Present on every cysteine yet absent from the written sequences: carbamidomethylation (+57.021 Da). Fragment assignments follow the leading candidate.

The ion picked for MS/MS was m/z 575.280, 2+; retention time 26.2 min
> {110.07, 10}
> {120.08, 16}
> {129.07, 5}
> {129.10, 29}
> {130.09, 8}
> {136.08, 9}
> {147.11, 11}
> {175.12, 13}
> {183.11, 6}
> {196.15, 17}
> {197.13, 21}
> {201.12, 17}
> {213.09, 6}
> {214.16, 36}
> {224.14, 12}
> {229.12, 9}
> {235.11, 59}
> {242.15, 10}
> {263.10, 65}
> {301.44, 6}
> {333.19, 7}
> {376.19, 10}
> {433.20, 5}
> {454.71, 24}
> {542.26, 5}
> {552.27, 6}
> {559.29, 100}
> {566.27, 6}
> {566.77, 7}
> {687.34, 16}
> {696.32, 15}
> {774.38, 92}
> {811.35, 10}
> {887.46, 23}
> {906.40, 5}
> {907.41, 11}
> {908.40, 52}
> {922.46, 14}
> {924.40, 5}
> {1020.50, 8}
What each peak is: {"y1 +R": 175.12, "y3 +AS": 333.19, "y5 +PE": 559.29, "y6 +Q": 687.34, "y7 +S": 774.38, "y8 +I": 887.46, "b2 +DF": 263.10, "b3 +I": 376.19, "y5-NH3": 542.26, "a2": 235.11, "p-H2O^2+": 566.27, "p-NH3^2+": 566.77, "int. IS-H2O": 183.11, "int. IS": 201.12, "F immonium": 120.08}
ID: DFISQPEASR
Conf.: 0.99
Modified residues: none | Calculated mass: 1148.5462 Da | Share of listed intensity explained: 56% | Cleavages seen: 6 of 9 | Residues the ladder does not order: D1-F2, P6-E7, A8-S9

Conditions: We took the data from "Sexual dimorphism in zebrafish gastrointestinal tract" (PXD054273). The material is from Danio rerio. Sample details: material: gastrointestinal tract. Enzyme used for proteolysis: trypsin. Spectra from Q Exactive HF, fragmentation method HCD.